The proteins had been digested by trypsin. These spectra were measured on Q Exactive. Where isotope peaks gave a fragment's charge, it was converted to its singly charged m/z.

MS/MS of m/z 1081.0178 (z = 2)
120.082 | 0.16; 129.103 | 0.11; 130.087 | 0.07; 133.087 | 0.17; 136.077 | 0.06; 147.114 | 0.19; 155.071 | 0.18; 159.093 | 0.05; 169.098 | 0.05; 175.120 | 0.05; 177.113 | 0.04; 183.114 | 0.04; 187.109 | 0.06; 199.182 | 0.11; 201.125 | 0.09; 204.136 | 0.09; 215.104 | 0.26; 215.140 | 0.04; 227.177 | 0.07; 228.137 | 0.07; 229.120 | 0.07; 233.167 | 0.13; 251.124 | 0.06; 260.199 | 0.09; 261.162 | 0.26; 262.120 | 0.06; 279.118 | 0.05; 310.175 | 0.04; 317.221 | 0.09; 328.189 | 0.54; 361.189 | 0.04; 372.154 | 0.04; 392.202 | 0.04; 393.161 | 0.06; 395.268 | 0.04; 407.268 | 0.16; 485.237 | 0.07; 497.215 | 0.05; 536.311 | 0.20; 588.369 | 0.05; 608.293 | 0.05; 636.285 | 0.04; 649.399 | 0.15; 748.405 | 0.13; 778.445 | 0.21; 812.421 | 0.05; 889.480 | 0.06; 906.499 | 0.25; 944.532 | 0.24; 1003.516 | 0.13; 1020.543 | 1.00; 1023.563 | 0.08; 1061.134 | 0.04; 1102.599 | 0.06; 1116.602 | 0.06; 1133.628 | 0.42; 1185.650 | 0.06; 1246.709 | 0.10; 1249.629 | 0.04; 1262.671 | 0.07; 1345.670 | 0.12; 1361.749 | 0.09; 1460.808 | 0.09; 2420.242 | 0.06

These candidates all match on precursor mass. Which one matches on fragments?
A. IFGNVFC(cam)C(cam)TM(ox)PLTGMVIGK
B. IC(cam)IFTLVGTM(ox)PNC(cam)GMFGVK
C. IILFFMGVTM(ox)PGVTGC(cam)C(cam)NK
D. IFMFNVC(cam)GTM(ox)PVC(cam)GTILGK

D, which is IFMFNVC(cam)GTM(ox)PVC(cam)GTILGK. Ion types: b and y; matched: 4 for A, 3 for B, 2 for C and 9 for D.

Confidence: 99%
Ions assigned: 120.082 imm(F), 129.103 y(1)-H2O, 130.087 y(1)-NH3, 147.114 y(1), 187.109 y(2)-NH3, 204.136 y(2), 233.167 a(2), 261.162 b(2), 317.221 y(3), 361.189 internal FNV, 392.202 b(3), 393.161 internal MFN, 588.369 y(6), 636.285 b(5)-NH3, 748.405 y(7), 944.532 y(9), 1249.629 y(12), 1345.670 y(13)-CH4SO